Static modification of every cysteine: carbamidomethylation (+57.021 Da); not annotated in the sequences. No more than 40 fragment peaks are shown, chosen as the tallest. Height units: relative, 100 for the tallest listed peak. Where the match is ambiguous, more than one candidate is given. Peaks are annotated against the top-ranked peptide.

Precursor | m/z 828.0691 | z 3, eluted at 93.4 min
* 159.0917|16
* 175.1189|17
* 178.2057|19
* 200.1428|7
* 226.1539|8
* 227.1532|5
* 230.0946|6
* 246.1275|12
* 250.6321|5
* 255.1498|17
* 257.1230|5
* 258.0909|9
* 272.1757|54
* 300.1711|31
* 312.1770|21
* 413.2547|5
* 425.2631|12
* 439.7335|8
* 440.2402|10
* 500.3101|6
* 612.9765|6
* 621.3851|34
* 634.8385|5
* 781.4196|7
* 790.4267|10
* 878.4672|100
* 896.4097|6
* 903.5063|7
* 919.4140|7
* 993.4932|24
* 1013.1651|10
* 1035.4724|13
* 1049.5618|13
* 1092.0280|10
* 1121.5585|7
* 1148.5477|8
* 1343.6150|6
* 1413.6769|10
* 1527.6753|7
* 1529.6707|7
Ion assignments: 175.12: y1 +R; 312.18: y2 +H; 425.26: y3 +I; 621.39: y5 +PV; 781.42: y6 +C; 878.47: y7 +P; 439.73: y7++; 993.49: y8 +D; 1121.56: y9 +Q; 1527.68: y13; 1035.47: y18++; 1092.03: y19++ +L; 1148.55: y20++ +L; 300.17: b2 +WL; 413.25: b3 +L; 919.41: y16-NH3++; 1343.62: b12-H2O; 272.18: a2; 230.09: internal-PC-CO; 257.12: internal-QQ; 258.09: internal-PC; 159.09: imm. W
Assignment: WLLSQQQADGSFQDPCPVIHR - secure
Modifications: only the fixed ones
Molecular formula: C109H164N32O33S
Precursor error: -0.2 ppm
Share of listed intensity explained: 71%
Bond coverage: 12 of 20
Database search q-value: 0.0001
Neutral mass: 2481.185 Da

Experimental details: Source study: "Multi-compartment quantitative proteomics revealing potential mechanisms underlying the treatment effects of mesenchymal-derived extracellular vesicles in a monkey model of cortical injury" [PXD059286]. The biological material was derived from Macaca mulatta. Sample details: material: depleted plasma; health: cortical injury of primary motor cortex; time: 14 days after injury (before second infusion). The digest was prepared with trypsin. The instrument in this experiment was Orbitrap Fusion Lumos; ions were fragmented by HCD.